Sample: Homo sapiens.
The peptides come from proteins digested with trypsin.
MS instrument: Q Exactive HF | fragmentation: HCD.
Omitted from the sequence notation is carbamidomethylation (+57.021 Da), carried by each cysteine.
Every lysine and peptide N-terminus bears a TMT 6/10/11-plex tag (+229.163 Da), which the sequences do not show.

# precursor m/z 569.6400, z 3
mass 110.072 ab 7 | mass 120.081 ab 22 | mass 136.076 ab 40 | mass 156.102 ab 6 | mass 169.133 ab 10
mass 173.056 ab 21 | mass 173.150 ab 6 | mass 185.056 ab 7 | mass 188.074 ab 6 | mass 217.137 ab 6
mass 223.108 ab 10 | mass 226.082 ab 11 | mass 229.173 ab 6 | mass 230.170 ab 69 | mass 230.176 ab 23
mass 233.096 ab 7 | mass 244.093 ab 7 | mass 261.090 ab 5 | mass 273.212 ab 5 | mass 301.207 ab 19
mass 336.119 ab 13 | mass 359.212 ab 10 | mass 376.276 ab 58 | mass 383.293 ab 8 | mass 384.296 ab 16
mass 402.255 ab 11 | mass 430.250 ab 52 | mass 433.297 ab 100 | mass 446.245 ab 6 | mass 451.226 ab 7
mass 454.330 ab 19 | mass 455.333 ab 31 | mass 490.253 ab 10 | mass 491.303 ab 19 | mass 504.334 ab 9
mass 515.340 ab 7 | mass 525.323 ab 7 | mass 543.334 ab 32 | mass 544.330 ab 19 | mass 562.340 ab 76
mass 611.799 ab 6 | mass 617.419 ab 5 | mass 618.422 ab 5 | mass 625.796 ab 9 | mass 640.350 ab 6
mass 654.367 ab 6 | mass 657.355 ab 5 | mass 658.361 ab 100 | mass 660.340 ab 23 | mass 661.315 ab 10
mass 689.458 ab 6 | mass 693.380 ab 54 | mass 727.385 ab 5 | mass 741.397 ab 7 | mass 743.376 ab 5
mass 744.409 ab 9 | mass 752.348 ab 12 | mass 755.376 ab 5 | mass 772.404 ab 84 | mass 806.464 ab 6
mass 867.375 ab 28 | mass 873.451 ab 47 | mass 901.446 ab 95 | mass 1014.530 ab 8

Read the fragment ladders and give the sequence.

The precursor m/z of 569.6400 at charge 3+ translates to a neutral mass of 1705.898 Da.

Here is the y series, read from the C-terminus and starting from water plus a proton (19.018):
y1 376.276: +357.258 = K(+229.16)
y2 433.297: +57.021 = G
y3 562.340: +129.043 = E
y4 693.380: +131.040 = M
y5 806.464: +113.084 = L/I
Interval from the last y ion to the full peptide (MH+): 900.44 = residues left unassigned

b ladder (N-terminus first), start = proton (1.007):
b1 301.207: +300.200 = A with the terminal +229.16
b2 430.250: +129.043 = E
b3 543.334: +113.084 = L/I
b4 658.361: +115.027 = D
b5 772.404: +114.043 = N
b6 901.446: +129.042 = E
b7 1014.530: +113.084 = L/I

The match is AELDNELMEGK (calculated mass 1705.896 Da). Note that the steps do not separate L from I.

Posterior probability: 0.99
Labelled peaks: y1 (376.276), y2 (433.297), y3 (562.340), y4 (693.380), y5 (806.464), b1 (301.207), b2 (430.250), b3 (543.334), b4 (658.361), b5 (772.404), b6 (901.446), b7 (1014.530), y3-H2O (544.330), b3-H2O (525.323), b4-H2O (640.350), b5-NH3 (755.376), a1 (273.212), a2 (402.255), a3 (515.340), a5 (744.409), a6 (873.451), internal-NE-H2O (226.082), internal-ME-CO (233.096), internal-NE (244.093), internal-ME (261.090), intact tag (230.170)